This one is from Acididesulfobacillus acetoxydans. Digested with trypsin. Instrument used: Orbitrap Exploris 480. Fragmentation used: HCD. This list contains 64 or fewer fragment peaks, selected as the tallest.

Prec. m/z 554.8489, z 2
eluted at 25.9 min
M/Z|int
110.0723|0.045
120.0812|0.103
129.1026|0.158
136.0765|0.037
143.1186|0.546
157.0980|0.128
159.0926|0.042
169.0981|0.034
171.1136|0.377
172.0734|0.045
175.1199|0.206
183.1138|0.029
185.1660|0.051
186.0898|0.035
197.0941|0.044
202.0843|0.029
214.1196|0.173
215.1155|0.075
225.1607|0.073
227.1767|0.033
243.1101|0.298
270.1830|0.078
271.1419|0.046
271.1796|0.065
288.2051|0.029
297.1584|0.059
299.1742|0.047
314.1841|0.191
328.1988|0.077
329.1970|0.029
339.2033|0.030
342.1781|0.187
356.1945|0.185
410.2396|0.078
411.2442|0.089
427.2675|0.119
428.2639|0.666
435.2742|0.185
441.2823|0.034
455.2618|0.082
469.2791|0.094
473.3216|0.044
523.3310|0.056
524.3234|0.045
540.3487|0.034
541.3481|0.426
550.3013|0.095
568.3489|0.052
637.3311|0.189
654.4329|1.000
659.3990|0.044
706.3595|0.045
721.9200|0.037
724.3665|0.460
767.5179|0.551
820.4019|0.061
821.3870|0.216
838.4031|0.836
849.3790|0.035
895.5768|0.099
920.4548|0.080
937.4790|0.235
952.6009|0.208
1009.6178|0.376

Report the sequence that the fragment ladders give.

The 2+ precursor at m/z 554.8489 corresponds to a neutral mass of 1107.683 Da.

y ladder, starting at 19.018 for water plus a proton, read from the C-terminus:
y1 175.1199: +156.1021 = R
y? 428.2639: +253.1440 = perhaps P + R (order unknown)
y? 541.3481: +113.0842 = L/I
y? 654.4329: +113.0848 = L/I
y? 767.5179: +113.0850 = L/I
y? 895.5768: +128.0589 = perhaps Q, or A + G (order unknown)
y? 952.6009: +57.0241 = G
y? 1009.6178: +57.0169 = G
Last y ion to MH+: 99.07 = V

b series | from N-terminus | start H+ (1.007):
b? 157.0980: +156.0907 = perhaps R, or G + V (order unknown)
b? 214.1196: +57.0216 = G
b? 271.1419: +57.0223 = G
b? 342.1781: +71.0362 = A
b? 455.2618: +113.0837 = L/I
b? 568.3489: +113.0871 = L/I

From these steps alone: VGGGALLL[gap 253.1440]R. L stands for leucine or isoleucine, which have the same mass.

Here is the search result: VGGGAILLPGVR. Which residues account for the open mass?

253.1440 = PGV (calculated 253.143)
Calculated mass 1107.676 Da; observed 1107.683 Da.

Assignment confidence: high, 99%
Matched peaks: 175.1199 [y1]; 428.2639 [y4]; 541.3481 [y5]; 654.4329 [y6]; 767.5179 [y7]; 895.5768 [y9]; 952.6009 [y10]; 1009.6178 [y11]; 157.0980 [b2]; 214.1196 [b3]; 271.1419 [b4]; 342.1781 [b5]; 455.2618 [b6]; 568.3489 [b7]; 314.1841 [y3-17]; 524.3234 [y5-17]; 129.1026 [a2]; 427.2675 [a6]; 172.0734 [int(GGG)]; 186.0898 [int(GGA)]; 227.1767 [int(IL)]; 243.1101 [int(GGGA)]; 299.1742 [int(GGAI)]
Probable second peptide in the scan: GLVNSSDFLR (2+, m/z 554.30): 171.1136 [b2]; 270.1830 [b3]; 288.2051 [y2]; 435.2742 [y3]; 550.3013 [y4]; 637.3311 [y5]; 724.3665 [y6]; 937.4790 [y8]